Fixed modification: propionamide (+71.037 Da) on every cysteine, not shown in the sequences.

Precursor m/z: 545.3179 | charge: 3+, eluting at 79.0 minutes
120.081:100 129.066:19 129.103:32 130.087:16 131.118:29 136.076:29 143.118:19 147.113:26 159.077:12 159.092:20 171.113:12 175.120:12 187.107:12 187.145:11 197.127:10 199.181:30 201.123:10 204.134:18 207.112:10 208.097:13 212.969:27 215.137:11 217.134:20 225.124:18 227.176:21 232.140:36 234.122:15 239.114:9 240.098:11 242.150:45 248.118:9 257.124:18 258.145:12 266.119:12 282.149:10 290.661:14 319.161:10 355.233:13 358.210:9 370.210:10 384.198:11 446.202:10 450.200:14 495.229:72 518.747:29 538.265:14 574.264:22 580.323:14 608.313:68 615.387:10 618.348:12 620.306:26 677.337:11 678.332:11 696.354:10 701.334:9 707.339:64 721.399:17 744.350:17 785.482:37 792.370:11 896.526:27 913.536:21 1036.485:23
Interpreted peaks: y1 = 147.113 | y5 = 615.387 | y7 = 785.482 | y8 = 913.536 | b2 = 239.114 | b4 = 495.229 | b4++ = 248.118 | b5 = 608.313 | b6 = 721.399 | y1-H2O = 129.103 | y1-NH3 = 130.087 | y8-NH3 = 896.526 | a5 = 580.323 | int(QII) = 355.233 | int(QQI) = 370.210
First choice: HTQQIIQGIQQLVK
Assignment confidence: 99%
Mods: none
Monoisotopic mass: 1632.9311 Da
Share of listed intensity explained: 29%
Bond coverage: 7 of 13
Protein match: Polyribonucleotide nucleotidyltransferase 1, mitochondrial (PNPT1, A0AAA9T7E7)
Location: 238-251
Protein's organism: Bos taurus
Order not shown by the fragments: H1-T2, G8-I9, Q10-V13
Another precursor seems to contribute: ASEWVQQVSGLMDGK (3+), giving b2 = 159.077 | y2 = 204.134 | y3 = 319.161 | y4 = 450.200 | y6 = 620.306 | y7 = 707.339

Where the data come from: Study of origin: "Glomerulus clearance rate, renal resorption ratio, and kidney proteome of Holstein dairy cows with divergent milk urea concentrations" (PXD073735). Taxonomy: Bos taurus. Experimental condition: strain: German Holstein; material: kidney cortex and medulla; medium: total mixed ration, 15% crude protein. Digest: trypsin. Instrument of acquisition: Q Exactive HF.